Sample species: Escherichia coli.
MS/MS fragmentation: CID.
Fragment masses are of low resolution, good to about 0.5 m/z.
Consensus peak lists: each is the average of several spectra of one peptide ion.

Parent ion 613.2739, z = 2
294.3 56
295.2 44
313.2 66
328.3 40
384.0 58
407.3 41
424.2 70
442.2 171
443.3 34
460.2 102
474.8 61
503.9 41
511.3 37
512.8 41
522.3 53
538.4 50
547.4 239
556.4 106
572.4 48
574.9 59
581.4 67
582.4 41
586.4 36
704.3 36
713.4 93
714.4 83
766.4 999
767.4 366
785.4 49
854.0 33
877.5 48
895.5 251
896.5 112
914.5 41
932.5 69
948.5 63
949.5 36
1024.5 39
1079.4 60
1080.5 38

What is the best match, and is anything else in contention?
GGSEEPM[+15.9949]DLFK (0.99)

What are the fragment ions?
ion	m/z
y2	294.3
b4-18	313.2
y3	407.3
b5-18	442.2
b5-18 isotope	443.3
b5	460.2
y8^2+	512.8
y4	522.3
y9-18^2+	547.4
y9^2+	556.4
b7	704.3
y6	766.4
y6 isotope	767.4
y7-18	877.5
y7	895.5
y7 isotope	896.5
b9-18	914.5
b9	932.5
y8	1024.5
b10	1079.4
b10 isotope	1080.5

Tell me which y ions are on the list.
y2, y3, y4, y6, y7, y8 and y9.

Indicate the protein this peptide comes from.
Oligopeptidase A (prlC, P27298), residues 650 to 660.